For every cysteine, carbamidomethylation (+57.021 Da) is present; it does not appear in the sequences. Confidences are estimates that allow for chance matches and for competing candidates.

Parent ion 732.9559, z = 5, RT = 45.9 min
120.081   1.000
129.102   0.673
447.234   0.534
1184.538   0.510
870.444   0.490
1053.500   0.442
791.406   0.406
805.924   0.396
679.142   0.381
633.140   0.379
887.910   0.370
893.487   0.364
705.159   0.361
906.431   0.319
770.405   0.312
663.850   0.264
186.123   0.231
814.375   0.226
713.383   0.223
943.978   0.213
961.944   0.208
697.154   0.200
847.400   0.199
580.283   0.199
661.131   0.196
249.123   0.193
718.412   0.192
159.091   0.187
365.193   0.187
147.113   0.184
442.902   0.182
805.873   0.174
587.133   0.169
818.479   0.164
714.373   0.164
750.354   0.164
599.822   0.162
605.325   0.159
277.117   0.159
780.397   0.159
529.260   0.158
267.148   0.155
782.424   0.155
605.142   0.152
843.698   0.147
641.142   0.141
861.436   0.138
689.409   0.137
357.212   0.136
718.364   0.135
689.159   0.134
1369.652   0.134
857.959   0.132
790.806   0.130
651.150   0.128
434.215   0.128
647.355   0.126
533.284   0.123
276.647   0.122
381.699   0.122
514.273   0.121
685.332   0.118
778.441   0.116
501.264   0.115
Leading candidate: GKEQHVTIPAHQVNAEFFEEGKMFDGSSIGGWK
Confidence in the match: 0.99
Error: -1.0 ppm; Explained intensity: 64%; Bonds covered: 20 of 32; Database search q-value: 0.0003; Protein match: Glutamine synthetase (glnA, P0A9C7); Precursor neutral mass: 3659.743 Da; Order taken from the database: G1-K2, E3-H5, V6-T7, P9-H11, G21-K22, G26-S27, S28-I29, G30-W32
Assigned peaks:
120.081,Imm-F
129.102,y1-H2O
147.113,y1
159.091,Imm-W
186.123,b2
249.123,int EF-CO
277.117,int EF
365.193,int QHV
381.699,b7-H2O²⁺
434.215,int PAHQ
442.902,b12³⁺
447.234,y4
533.284,int PAHQV
580.283,b5
599.822,b11²⁺
647.355,y6
663.850,b12²⁺
685.332,y13²⁺
713.383,b13²⁺
770.405,b14²⁺
780.397,b7
791.406,y8
805.924,b15²⁺
814.375,y15²⁺
861.436,b16-H2O²⁺
870.444,b16²⁺
887.910,y16²⁺
893.487,b8
906.431,y9
943.978,b17²⁺
1053.500,y10
1184.538,y11
1369.652,y13

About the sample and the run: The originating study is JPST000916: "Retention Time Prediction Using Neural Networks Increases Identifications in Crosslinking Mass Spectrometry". The biological material was derived from Escherichia coli. The sample: material: Fanconi anaemia monoubiquitin ligase complex; extract: SCX fractionation; fraction: SCX 25 to 28. Cleavage enzyme: trypsin. Tandem mass spectra were obtained on Q Exactive.